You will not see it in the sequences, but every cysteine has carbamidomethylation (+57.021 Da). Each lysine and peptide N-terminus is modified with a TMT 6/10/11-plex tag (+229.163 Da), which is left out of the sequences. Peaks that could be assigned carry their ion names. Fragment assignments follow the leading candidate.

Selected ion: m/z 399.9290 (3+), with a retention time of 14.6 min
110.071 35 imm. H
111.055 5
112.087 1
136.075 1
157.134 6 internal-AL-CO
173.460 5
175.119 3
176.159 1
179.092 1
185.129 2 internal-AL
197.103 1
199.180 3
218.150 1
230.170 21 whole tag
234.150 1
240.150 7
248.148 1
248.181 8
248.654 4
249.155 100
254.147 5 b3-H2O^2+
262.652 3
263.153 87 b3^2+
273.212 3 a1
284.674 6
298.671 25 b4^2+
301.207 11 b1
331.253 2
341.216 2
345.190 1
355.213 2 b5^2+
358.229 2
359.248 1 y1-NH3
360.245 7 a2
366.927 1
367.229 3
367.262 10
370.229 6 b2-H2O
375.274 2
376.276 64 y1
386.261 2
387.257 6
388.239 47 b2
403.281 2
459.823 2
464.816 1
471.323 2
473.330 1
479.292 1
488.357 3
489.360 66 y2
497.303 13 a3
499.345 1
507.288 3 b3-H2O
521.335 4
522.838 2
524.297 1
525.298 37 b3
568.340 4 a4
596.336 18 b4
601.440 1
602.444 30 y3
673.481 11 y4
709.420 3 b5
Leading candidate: ASHALIK, very strong
PTMs: only the fixed ones
Mass error: +0.4 ppm
Bonds covered: 6 of 6
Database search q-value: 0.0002
From protein: Unconventional myosin-Ib (MYO1B, O43795)
Location: 545-551
Protein's organism: Homo sapiens
Precursor neutral mass: 1196.765 Da

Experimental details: Organism(s): Homo sapiens. enzyme=trypsin. How were the spectra acquired? On Orbitrap Fusion, using HCD.